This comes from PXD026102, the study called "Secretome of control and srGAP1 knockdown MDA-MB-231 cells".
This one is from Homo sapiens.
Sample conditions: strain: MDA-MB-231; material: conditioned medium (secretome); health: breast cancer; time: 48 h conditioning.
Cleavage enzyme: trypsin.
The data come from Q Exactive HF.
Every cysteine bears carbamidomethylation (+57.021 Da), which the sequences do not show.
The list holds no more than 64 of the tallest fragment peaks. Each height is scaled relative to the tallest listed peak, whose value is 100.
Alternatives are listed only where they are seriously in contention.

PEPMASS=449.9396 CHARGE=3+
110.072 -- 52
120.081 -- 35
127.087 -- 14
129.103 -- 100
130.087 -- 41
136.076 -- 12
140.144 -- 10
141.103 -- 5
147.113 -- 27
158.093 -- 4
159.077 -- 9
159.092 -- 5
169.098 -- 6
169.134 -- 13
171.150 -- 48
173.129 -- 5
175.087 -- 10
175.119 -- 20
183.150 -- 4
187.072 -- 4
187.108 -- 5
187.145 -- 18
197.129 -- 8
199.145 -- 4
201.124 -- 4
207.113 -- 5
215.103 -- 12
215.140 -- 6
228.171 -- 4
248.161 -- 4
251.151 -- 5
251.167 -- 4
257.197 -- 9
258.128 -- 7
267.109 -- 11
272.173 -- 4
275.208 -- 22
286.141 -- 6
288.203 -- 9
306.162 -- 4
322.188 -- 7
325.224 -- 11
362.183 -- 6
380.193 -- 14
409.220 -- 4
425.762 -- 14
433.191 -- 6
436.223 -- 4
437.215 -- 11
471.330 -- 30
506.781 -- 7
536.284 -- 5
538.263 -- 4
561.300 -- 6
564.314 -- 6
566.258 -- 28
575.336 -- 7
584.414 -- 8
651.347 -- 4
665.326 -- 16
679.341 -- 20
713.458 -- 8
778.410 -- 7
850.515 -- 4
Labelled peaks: y1+ +K at 147.11, y2+ +K at 275.21, y4+ +PV at 471.33, y5+ +I at 584.41, y6+ +E at 713.46, y7+ +H at 850.52, y7++ at 425.76, y10++ +DAL at 575.34, b2+ +VV at 199.15, y1-H2O+ at 129.10, y1-NH3+ at 130.09, y2-H2O+ at 257.20, a2+ at 171.15, internal VDA at 286.14, internal ALH at 322.19, internal PVK at 325.22, internal LHE-H2O at 362.18, internal LHE at 380.19, internal DALH at 437.22, immonium H at 110.07
Best hit: VVDALHEIPVKK
Confidence: very high
Elemental formula: C62H106N16O17
Monoisotopic mass: 1346.7922 Da
Explained intensity: 53%
Species: Homo sapiens
Observed mass: 1346.797 Da